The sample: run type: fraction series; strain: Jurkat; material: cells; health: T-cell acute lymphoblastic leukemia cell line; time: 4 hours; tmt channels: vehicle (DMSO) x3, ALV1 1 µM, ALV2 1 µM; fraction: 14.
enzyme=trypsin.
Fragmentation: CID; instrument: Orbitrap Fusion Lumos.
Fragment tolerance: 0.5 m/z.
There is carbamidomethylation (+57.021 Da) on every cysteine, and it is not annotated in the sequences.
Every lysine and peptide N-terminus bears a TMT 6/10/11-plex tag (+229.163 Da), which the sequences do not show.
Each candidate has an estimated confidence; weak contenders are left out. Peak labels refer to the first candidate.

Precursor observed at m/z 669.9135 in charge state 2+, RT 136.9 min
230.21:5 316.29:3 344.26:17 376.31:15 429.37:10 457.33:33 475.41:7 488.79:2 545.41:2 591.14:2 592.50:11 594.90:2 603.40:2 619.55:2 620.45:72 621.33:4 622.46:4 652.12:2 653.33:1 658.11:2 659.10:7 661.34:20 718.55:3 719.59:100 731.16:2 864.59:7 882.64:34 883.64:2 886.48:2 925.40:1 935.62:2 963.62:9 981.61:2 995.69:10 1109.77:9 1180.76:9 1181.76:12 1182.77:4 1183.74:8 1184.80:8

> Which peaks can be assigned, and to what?
376.31 (y(1)+); 475.41 (y(2)+); 622.46 (y(3)+); 719.59 (y(4)+); 882.64 (y(5)+); 995.69 (y(6)+); 344.26 (b(1)+); 457.33 (b(2)+); 620.45 (b(3)+); 864.59 (b(5)+); 963.62 (b(6)+); 603.40 (b(3)-NH3+); 316.29 (a(1)+); 429.37 (a(2)+); 592.50 (a(3)+); 935.62 (a(6)+); 621.33 (b(3)+ isotope); 883.64 (y(5)+ isotope)

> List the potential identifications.
NLYPFVK (confident)